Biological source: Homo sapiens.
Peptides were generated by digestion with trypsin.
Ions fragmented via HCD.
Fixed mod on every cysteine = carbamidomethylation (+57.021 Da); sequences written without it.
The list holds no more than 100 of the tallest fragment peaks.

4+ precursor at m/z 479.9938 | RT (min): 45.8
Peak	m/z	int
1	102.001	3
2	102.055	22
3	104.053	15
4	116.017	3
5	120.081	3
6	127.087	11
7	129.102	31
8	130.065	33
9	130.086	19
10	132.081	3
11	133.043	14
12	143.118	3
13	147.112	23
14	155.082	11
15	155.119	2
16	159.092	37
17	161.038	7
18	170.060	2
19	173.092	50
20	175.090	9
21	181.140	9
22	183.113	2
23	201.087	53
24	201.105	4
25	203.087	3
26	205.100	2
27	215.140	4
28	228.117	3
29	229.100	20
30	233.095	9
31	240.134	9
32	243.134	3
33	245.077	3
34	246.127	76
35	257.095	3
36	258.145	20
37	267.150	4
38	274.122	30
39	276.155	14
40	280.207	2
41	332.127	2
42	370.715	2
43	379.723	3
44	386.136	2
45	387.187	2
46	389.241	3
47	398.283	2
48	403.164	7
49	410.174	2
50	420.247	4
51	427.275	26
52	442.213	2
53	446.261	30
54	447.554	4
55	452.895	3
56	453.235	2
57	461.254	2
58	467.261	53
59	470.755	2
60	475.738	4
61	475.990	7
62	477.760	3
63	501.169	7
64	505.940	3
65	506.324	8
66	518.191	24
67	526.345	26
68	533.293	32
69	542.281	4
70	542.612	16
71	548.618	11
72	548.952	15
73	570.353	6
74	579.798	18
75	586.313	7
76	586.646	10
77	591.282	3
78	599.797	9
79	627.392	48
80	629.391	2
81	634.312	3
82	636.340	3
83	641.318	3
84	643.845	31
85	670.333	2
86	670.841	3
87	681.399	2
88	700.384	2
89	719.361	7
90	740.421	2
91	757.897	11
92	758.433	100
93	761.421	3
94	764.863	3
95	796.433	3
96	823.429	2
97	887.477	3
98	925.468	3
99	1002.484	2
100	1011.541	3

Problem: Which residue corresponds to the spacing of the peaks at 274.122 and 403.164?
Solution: Observed difference: 129.042. Matching residue: glutamate (E). Residue mass: 129.043.

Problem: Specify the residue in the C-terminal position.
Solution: That is lysine (K).

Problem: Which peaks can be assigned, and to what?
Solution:
m/z 246.127: a2
m/z 467.261: y12+++
m/z 159.092: imm(W)
m/z 533.293: y5
m/z 643.845: y11++
m/z 129.102: y1-H2O
m/z 274.122: b2
m/z 446.261: y4
m/z 518.191: b4
m/z 147.112: y1
m/z 102.055: imm(E)
m/z 258.145: y2-H2O
m/z 130.086: y1-NH3
m/z 579.798: y10++
m/z 548.952: y14+++ iso1
m/z 133.043: a1
m/z 276.155: y2
m/z 548.618: y14+++
m/z 155.082: internal PG
m/z 757.897: y13++
m/z 127.087: internal PG-CO
m/z 586.646: y15+++ iso1
m/z 599.797: b10++
m/z 586.313: y15+++
m/z 403.164: b3
m/z 475.990: prec-NH3++++ iso1
m/z 215.140: internal IE-CO
m/z 475.738: prec-NH3++++
m/z 267.150: y5++
m/z 243.134: internal IE
m/z 591.282: b10-NH3++
m/z 764.863: b13++
m/z 245.077: internal ED
m/z 389.241: y3
m/z 1002.484: y9
m/z 700.384: y12++
m/z 387.187: internal SGLE

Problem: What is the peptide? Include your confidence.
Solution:
#1 CIEDIKRPGEWSGLEK (confidence 0.99)

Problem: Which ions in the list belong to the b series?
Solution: b2, b3, b4, b10 and b13.